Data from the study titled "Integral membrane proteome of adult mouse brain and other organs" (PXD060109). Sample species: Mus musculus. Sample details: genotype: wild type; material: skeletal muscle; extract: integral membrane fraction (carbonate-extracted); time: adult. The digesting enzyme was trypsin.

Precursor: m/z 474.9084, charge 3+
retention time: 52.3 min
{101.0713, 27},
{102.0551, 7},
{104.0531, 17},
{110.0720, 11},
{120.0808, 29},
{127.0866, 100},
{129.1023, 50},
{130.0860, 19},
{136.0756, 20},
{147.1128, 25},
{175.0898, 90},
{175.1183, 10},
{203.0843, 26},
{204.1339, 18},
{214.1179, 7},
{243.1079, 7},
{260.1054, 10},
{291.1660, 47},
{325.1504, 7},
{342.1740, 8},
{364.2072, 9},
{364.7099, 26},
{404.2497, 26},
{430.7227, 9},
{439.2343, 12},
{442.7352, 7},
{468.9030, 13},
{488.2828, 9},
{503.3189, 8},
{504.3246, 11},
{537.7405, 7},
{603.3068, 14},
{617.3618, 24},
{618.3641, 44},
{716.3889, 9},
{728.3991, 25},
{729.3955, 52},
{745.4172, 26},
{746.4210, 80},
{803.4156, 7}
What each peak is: 147.1128 (y(1)); 325.1504 (b(5)²⁺); 129.1023 (y(1)-H2O); 130.0860 (y(1)-NH3); 537.7405 (b(9)-H2O²⁺); 102.0551 (a(1)); 468.9030 (precursor-H2O³⁺); 120.0808 (imm. F)
What it could be:
* EDFEKAKEDLAK (60%)
Neutral mass: 1421.703 Da
Looks chimeric with: AMQNVLSGK/2 at m/z 474.25, with 203.0843 (b(2)); 204.1339 (y(2)); 291.1660 (y(3)); 404.2497 (y(4)); 503.3189 (y(5)); 617.3618 (y(6)); 745.4172 (y(7))